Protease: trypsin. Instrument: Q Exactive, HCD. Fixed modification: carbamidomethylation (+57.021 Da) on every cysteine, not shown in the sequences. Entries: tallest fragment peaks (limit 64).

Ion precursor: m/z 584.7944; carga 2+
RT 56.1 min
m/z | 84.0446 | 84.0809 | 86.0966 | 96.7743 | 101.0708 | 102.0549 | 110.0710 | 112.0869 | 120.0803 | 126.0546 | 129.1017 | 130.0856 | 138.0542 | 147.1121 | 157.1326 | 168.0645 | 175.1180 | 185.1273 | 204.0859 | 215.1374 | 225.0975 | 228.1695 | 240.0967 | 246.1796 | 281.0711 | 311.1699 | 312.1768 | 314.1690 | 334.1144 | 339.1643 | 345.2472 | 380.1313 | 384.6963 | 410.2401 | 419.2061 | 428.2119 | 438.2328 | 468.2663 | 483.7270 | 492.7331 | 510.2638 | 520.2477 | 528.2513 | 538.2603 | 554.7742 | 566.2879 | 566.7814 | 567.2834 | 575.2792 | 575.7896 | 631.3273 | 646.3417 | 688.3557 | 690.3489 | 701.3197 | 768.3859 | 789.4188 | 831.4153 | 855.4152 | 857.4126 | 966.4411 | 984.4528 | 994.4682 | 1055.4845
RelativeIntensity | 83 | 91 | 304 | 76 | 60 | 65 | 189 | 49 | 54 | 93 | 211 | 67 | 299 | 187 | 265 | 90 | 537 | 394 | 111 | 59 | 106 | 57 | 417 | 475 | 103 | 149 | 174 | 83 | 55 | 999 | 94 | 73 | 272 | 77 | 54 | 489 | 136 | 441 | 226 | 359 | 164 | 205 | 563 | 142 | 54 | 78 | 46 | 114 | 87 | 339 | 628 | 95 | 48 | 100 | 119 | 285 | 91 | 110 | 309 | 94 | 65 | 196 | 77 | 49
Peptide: LAESHYGVHR
ID confidence: confident
Modified residues: none | Chemical formula: C51H77N17O15 | Error: -3.6 ppm | Share of listed intensity explained: 60% | Bond coverage: 8 of 9 | Measured neutral mass: 1167.574 Da | Cleavage: one end was not made by the enzyme | Order taken from the database: G7-V8
Interpreted peaks: [(84.0446, "imm E-H2O"), (86.0966, "imm L/I"), (102.0549, "imm E"), (110.0710, "imm H"), (112.0869, "imm R-NH3"), (157.1326, "a2"), (175.1180, "y1"), (185.1273, "b2"), (225.0975, "internal-SH"), (312.1768, "y2"), (314.1690, "b3"), (384.6963, "y6(2+)"), (419.2061, "y7-H2O(2+)"), (428.2119, "y7(2+)"), (468.2663, "y4"), (483.7270, "y8-H2O(2+)"), (492.7331, "y8(2+)"), (510.2638, "a5"), (520.2477, "b5-H2O"), (528.2513, "y9(2+)"), (538.2603, "b5"), (575.7896, "parent-H2O(2+)"), (631.3273, "y5"), (701.3197, "b6"), (768.3859, "y6"), (855.4152, "y7"), (857.4126, "b8"), (966.4411, "y8-H2O"), (984.4528, "y8"), (994.4682, "b9")]